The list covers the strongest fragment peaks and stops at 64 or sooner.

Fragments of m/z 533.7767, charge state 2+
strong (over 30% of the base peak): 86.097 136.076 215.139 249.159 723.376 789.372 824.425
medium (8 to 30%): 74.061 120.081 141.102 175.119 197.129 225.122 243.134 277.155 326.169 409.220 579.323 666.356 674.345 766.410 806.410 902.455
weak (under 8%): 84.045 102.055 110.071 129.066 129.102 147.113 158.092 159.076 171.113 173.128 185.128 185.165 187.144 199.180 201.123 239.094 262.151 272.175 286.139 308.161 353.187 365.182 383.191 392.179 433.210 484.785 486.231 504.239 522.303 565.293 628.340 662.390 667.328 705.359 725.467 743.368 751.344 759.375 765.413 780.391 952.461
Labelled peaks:
- a2, 215.139
- imm(L/I), 86.097
- y8, 824.425
- y7, 723.376
- y3, 409.220
- y5, 579.323
- b2, 243.134
- y1, 175.119
- y6, 666.356
- b3-H2O, 326.169
- imm(F), 120.081
- imm(T), 74.061
- y8-H2O, 806.410
- b2-H2O, 225.122
- y2, 262.151
- int. TG, 159.076
- y4, 522.303
- a1, 102.055
- b4-H2O, 383.191
- imm(E-H2O), 84.045
- int. GI, 171.113
- y1-NH3, 158.092
- y7-H2O 2+, 353.187
Match: EITGSGIFSR
Assignment confidence: 0.90
Chemical formula: C46H75N13O16
Calculated monoisotopic mass: 1065.5455 Da
Mass error: -6.2 ppm
Cleavages seen: 8 of 9
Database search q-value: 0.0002
Observed mass: 1065.539 Da
Order taken from the database: E1-I2

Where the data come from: Sample source (organism): Arabidopsis thaliana. Experimental condition: strain: Col-0; material: root; treatment: biotin 150 µM, 1 h; extract: streptavidin pull-down of biotinylated proteins. Digested with trypsin. Instrument used: Q Exactive HF. Note that fragments of known charge are reported as if singly charged.